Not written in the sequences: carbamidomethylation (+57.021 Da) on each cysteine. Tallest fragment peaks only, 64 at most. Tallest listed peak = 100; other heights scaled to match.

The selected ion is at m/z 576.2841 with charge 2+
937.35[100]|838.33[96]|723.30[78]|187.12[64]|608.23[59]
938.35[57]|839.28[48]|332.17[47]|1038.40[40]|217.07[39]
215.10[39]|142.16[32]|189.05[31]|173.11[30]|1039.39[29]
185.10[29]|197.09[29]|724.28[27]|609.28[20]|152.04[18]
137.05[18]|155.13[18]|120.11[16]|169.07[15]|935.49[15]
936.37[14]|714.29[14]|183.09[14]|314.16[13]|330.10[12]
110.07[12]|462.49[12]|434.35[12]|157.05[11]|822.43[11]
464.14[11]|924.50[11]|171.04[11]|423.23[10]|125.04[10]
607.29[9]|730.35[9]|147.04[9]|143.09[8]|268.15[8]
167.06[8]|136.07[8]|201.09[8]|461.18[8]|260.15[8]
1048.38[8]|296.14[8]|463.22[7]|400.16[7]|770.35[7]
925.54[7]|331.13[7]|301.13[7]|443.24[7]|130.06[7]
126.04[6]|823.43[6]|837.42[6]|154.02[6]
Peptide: LTVDDFEFR[+10.0083]
Est. probability: 99%
Not ruled out: none in contention
Share of listed intensity explained: 61%; Backbone bonds with an ion: 8 of 8; From protein: Importin-11 (IPO11, Q9UI26); Residues: 541-549; Precursor neutral mass: 1150.554 Da; Residues the ladder does not order: none
Fragment assignments: imm F at 120.11; y1-H2O at 167.06; y1 at 185.10; a2 at 187.12; b2-H2O at 197.09; b2 at 215.10; b3-H2O at 296.14; b3 at 314.16; y2 at 332.17; y3-H2O at 443.24; y3 at 461.18; y4 at 608.23; y4 isotope at 609.28; y5 at 723.30; y5 isotope at 724.28; y6 at 838.33; y6 isotope at 839.28; y7 at 937.35; y7 isotope at 938.35; y8 at 1038.40; y8 isotope at 1039.39

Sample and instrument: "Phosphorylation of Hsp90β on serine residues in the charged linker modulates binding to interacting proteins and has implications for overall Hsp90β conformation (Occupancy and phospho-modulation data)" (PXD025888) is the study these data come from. Source species: Homo sapiens. Data were collected on Orbitrap Fusion. Low-resolution MS/MS; allow 0.5 m/z on fragment masses.